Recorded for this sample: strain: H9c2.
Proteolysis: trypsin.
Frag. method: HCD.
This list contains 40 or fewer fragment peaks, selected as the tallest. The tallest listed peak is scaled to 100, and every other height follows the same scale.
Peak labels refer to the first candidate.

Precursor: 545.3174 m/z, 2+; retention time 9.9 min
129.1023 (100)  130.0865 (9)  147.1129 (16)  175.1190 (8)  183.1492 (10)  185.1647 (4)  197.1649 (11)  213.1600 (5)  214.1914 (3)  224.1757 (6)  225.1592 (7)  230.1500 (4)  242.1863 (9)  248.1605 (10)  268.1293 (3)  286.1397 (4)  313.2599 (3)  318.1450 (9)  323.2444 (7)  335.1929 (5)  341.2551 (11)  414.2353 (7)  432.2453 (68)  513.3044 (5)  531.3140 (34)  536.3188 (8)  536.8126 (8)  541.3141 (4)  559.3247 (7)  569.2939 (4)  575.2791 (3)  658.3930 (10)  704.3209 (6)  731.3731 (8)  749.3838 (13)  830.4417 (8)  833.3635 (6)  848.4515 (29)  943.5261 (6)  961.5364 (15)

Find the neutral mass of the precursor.
1088.620 Da. Working: subtract the proton mass 1.00728 from the m/z, then multiply by 2.

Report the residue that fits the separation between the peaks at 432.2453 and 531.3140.
A gap of 99.0687 fits valine (V), residue mass 99.0684.

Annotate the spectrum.
y1 +K at 147.1129; y2 +T at 248.1605; y3 +S at 335.1929; y4 +P at 432.2453; y5 +V at 531.3140; y6 +W(diox) at 749.3838; y7 +V at 848.4515; y8 +L at 961.5364; b2 +KL at 242.1863; b3 +V at 341.2551; b4 +W(diox) at 559.3247; b5 +V at 658.3930; b8 +PST at 943.5261; y1-H2O at 129.1023; y1-NH3 at 130.0865; y2-H2O at 230.1500; y4-H2O at 414.2353; y5-H2O at 513.3044; y6-H2O at 731.3731; y7-H2O at 830.4417; b2-H2O at 224.1757; b2-NH3 at 225.1592; b3-H2O at 323.2444; b4-H2O at 541.3141; a2 at 214.1914; a3 at 313.2599; precursor-H2O++ at 536.3188; internal LV-CO at 185.1647; internal LV at 213.1600; internal PST-H2O at 268.1293; internal PST at 286.1397; internal VW(diox) at 318.1450

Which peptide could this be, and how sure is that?
KLVW(diox)VPSTK
Chance of being right: 0.90